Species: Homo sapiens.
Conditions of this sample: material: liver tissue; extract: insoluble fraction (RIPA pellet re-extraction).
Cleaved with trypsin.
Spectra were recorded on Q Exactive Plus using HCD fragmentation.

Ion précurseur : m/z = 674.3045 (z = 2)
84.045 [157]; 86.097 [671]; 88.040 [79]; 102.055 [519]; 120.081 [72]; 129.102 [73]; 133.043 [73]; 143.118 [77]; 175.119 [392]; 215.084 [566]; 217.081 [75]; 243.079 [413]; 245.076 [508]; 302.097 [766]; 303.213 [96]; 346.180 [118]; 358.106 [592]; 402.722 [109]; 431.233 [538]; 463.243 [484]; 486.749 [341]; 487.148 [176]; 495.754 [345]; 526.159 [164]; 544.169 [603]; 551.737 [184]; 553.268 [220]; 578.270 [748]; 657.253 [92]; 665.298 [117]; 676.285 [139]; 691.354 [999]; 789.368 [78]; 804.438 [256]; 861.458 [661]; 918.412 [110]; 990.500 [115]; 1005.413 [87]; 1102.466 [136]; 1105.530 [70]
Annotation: 175.119 (y1 +R) | 303.213 (y2 +K) | 463.243 (y3 +C[Carbamidomethyl]) | 578.270 (y4 +D) | 691.354 (y5 +L) | 346.180 (y5++) | 804.438 (y6 +L) | 402.722 (y6++) | 861.458 (y7 +G) | 431.233 (y7++) | 990.500 (y8 +E) | 495.754 (y8++) | 1105.530 (y9 +D) | 553.268 (y9++) | 243.079 (b2 +C[Pyro-carbamidomethyl]V) | 358.106 (b3 +D) | 487.148 (b4 +E) | 544.169 (b5 +G) | 657.253 (b6 +L) | 486.749 (y8-H2O++) | 526.159 (b5-H2O) | 215.084 (a2) | 665.298 (parent-H2O++) | 217.081 (int DE-CO) | 245.076 (int DE) | 302.097 (int DEG) | 84.045 (imm E-H2O) | 86.097 (imm L/I) | 88.040 (imm D) | 102.055 (imm E) | 133.043 (imm C(cam))
First choice: C[Pyro-carbamidomethyl]VDEGLLDC[Carbamidomethyl]KR (75%) or something unlisted (25%)
Measured neutral mass: 1346.594 Da